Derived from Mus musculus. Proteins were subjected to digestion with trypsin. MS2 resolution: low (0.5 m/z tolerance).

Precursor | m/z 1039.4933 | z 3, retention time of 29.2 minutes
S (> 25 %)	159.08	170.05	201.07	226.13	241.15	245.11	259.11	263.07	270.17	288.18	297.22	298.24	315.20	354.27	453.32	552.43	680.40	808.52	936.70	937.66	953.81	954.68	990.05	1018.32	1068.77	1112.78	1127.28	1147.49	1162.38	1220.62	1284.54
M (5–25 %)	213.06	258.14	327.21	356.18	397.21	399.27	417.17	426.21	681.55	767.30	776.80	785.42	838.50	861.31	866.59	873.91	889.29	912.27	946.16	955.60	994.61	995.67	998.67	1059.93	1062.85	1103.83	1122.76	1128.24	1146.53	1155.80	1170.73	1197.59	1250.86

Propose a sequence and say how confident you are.
KWPQQVVQKKPAQETEETSSQESAEED 99%

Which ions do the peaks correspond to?
159.08  imm W
1068.77  b18++
953.81  b16++
1018.32  b17++
1284.54  b22++
315.20  b2
263.07  y2
297.22  b2-H2O
1250.86  b10
889.29  b15++
866.59  b7
767.30  b6
994.61  b8
838.50  b14++ or a7
1122.76  b9
1155.80  b20++